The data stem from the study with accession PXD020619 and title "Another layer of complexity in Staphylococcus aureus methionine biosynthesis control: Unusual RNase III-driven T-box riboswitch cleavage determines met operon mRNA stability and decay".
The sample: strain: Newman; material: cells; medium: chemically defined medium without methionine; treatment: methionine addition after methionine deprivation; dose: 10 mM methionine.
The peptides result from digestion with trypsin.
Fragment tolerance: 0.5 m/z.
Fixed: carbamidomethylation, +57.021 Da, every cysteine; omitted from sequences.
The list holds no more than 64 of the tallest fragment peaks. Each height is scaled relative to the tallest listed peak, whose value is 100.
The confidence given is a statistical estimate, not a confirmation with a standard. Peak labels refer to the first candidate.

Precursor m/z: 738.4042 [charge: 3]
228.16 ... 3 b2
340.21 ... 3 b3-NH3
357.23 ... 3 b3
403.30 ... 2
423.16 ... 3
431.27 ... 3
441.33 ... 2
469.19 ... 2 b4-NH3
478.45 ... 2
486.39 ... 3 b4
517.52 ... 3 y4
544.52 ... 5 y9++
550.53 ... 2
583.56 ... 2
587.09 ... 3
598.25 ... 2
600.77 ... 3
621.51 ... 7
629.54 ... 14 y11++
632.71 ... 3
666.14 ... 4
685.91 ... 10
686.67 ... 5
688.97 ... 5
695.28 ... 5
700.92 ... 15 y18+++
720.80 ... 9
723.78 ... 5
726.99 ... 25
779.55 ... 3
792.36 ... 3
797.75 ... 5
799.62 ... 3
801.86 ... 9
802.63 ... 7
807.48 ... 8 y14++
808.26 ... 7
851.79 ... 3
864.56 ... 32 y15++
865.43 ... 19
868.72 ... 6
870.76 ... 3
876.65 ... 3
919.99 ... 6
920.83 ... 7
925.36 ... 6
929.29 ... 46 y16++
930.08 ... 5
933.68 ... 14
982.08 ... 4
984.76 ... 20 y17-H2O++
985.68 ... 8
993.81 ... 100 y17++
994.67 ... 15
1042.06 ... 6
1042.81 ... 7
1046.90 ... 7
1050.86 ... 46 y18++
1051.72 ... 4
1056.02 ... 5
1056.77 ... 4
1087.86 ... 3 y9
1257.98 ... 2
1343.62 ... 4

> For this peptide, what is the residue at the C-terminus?
Lysine, written K.

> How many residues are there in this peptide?
19 residues in total.

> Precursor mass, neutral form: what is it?
By the relation M = (m/z − 1.00728) × 3, M is 2212.191 Da.

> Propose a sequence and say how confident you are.
INEENNELGIDQLVDIIK[Label:13C(6)15N(2)]K[Label:13C(6)15N(2)]
Probability: 0.99

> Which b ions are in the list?
b2, b3 and b4.

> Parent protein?
Putative pre-16S rRNA nuclease (NWMN_1517, A6QHF7), residues 36 to 54.